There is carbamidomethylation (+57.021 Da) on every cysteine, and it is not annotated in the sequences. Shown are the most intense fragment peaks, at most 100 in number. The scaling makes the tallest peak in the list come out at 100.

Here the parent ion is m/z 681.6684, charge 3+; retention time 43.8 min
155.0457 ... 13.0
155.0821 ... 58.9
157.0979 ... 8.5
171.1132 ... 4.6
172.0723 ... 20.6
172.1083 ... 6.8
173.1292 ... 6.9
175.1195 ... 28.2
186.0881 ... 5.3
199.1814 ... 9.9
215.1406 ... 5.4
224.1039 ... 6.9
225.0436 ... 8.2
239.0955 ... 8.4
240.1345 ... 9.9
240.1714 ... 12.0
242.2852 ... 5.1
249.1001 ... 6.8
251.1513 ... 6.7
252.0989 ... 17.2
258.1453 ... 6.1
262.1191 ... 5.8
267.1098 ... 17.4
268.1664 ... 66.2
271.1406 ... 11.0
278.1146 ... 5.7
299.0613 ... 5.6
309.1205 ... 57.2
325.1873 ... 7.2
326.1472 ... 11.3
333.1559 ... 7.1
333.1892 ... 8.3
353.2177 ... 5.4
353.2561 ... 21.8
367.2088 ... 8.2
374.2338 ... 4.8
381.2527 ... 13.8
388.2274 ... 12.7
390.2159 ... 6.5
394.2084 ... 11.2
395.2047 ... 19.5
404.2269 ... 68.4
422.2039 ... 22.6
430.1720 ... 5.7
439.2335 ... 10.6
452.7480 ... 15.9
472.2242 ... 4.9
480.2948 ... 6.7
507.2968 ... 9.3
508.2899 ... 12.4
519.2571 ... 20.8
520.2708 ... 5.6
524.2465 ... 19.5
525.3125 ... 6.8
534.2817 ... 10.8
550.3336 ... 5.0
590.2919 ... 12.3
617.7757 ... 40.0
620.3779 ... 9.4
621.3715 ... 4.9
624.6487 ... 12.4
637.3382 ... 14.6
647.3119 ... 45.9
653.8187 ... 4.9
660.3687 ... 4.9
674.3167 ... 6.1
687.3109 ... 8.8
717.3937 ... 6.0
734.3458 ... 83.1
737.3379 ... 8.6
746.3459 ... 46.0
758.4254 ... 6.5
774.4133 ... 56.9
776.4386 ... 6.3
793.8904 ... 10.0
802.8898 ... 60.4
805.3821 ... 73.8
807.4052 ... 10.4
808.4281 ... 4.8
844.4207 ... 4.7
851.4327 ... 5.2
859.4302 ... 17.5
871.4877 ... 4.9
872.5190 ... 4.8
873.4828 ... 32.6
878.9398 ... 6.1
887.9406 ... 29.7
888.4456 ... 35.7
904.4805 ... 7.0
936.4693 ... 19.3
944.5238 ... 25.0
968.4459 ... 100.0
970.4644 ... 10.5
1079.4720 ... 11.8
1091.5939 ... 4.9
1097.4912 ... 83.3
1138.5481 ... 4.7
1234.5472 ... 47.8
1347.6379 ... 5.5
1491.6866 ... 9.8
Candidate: GNPGLIGSIHEYASGADASAR [0.99]
Modifications: none; Calculated mass: 2041.9817 Da; Mass error: +0.8 ppm; Explained intensity: 70%; Backbone bonds with an ion: 17 of 20; Protein match: Type III effector HopAH2-1 (hopAH2-1, Q87ZY0)
Assigned peaks: y1 = 175.1195 | y3 = 333.1892 | y4 = 404.2269 | y5 = 519.2571 | y6 = 590.2919 | y7 = 647.3119 | y8 = 734.3458 | y9 = 805.3821 | y10 = 968.4459 | y11 = 1097.4912 | y12 = 1234.5472 | y12 2+ = 617.7757 | y13 = 1347.6379 | y13 2+ = 674.3167 | y15 = 1491.6866 | y15 2+ = 746.3459 | y16 2+ = 802.8898 | y17 2+ = 859.4302 | y18 2+ = 887.9406 | y19 2+ = 936.4693 | y19 3+ = 624.6487 | b2 = 172.0723 | b4 = 326.1472 | b5 = 439.2335 | y11-H2O = 1079.4720 | y15-H2O 2+ = 737.3379 | y16-H2O 2+ = 793.8904 | y18-H2O 2+ = 878.9398 | b2-NH3 = 155.0457 | b3-NH3 = 252.0989 | b4-NH3 = 309.1205 | b5-NH3 = 422.2039 | internal PG = 155.0821 | internal GL = 171.1132 | internal IGS-H2O = 240.1345 | internal HE-H2O = 249.1001 | internal IH = 251.1513 | internal IGS = 258.1453 | internal HE = 267.1098 | internal PGL = 268.1664 | internal PGLI = 381.2527 | internal GSIH = 395.2047 | internal HEY = 430.1720 | y18 2+ isotope = 888.4456

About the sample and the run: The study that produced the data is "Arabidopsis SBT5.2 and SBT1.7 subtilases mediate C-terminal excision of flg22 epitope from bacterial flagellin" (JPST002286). Conditions of this sample: organism: Arabidopsis thaliana; strain: Columbia; material: submerged culture medium; genotype: wild type; medium: B5 liquid medium with 1% sucrose; extract: Lys-C/trypsin digest. Proteolysis: trypsin. Instrument used: Q Exactive. Fragmentation used: HCD.